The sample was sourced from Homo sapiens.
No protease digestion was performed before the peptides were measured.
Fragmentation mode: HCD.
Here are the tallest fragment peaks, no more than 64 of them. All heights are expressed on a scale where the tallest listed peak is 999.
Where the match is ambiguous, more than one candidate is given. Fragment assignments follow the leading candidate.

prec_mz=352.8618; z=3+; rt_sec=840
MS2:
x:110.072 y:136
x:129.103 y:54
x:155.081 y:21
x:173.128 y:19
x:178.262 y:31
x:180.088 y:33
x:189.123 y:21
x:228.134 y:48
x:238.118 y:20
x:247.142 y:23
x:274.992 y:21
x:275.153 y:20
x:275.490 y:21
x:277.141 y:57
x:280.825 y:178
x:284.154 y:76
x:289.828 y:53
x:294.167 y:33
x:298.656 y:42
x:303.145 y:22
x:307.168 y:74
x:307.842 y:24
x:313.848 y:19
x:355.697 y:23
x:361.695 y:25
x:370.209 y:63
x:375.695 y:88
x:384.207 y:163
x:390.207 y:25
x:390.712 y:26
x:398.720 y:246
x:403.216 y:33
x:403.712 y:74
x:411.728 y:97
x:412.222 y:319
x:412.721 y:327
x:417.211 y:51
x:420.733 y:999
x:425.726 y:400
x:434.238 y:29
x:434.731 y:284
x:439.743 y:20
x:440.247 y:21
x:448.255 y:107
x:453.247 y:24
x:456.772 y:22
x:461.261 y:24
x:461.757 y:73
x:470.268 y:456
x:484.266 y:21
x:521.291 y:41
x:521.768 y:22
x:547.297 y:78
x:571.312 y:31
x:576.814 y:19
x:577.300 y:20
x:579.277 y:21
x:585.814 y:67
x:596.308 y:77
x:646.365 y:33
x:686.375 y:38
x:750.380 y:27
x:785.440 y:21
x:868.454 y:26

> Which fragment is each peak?
110.072: imm(H), 189.123: y2, 277.141: b2-NH3, 294.167: b2, 298.656: b4-NH3²⁺, 307.168: b4²⁺, 355.697: b5²⁺, 375.695: b6-NH3²⁺, 384.207: b6²⁺, 425.726: b7-H2O²⁺, 434.731: b7²⁺, 484.266: b8²⁺, 596.308: b4-NH3, 750.380: b6-NH3, 868.454: b7

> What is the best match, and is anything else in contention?
1. HRYRPGTVA	99%

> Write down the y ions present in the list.
y2.

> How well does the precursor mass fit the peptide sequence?
The error is +1.0 ppm, given a calculated m/z of 352.8614.

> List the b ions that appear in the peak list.
b2, b4, b5, b6, b7 and b8.

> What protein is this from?
Histone H3.3 (H3-3A, P84243), residues 40 to 48 (other genes whose proteins hold it: 5).